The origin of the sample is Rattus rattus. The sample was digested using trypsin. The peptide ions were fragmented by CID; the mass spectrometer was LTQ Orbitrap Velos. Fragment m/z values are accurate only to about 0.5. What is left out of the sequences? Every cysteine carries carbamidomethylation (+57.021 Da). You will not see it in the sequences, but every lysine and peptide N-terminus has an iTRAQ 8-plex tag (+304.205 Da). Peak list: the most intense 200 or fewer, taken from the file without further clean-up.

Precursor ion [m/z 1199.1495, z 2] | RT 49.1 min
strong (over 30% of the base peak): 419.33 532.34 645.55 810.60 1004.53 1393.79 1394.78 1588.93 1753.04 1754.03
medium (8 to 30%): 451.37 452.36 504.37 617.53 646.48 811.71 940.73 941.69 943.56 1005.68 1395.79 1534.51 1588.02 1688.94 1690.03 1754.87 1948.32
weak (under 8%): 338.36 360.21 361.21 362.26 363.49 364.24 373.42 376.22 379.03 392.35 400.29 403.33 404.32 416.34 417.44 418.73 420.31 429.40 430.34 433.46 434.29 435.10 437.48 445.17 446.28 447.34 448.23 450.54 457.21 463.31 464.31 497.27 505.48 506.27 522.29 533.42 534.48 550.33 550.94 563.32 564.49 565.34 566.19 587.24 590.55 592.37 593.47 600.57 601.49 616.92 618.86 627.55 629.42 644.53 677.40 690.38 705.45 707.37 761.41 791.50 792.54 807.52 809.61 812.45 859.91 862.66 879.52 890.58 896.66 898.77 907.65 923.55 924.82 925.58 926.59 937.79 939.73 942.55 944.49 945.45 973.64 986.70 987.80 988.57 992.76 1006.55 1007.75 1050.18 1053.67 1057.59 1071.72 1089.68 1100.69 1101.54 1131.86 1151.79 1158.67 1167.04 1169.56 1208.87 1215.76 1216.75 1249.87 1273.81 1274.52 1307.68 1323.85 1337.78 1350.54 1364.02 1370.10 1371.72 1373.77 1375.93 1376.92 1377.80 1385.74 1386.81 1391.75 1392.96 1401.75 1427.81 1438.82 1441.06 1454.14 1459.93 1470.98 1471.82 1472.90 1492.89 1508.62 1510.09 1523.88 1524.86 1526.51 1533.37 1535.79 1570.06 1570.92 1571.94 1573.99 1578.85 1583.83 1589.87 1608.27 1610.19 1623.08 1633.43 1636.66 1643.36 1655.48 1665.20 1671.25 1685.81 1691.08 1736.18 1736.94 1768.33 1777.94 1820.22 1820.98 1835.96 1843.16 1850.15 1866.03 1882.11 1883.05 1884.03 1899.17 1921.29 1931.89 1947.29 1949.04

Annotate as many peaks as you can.
  451.37 y1 +K
  550.33 y2 +V
  810.60 y4 +PY
  925.58 y5 +D
  1393.79 y10
  1753.04 y13 +PM[+15.9949]D
  419.33 b1 +N
  532.34 b2 +L
  645.55 b3 +I
  1004.53 b6 +PM[+15.9949]D
  1215.76 b8 +PN
  1385.74 b10 +GL
  1472.90 b11 +S
  1588.02 b12 +D
  433.46 y1-H2O
  907.65 y5-H2O
  986.70 b6-H2O
  504.37 a2
  617.53 a3
  420.31 b1 M+1
  646.48 b3 M+1
  811.71 y4 M+1
  926.59 y5 M+1
  987.80 b6-H2O M+1
  1005.68 b6 M+1
  1216.75 b8 M+1
  1386.81 b10 M+1
  1394.78 y10 M+1
  1588.93 b12 M+1
  1754.03 y13 M+1

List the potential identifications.
NLIPM[+15.9949]DPNGLSDPYVK (prob. 99%)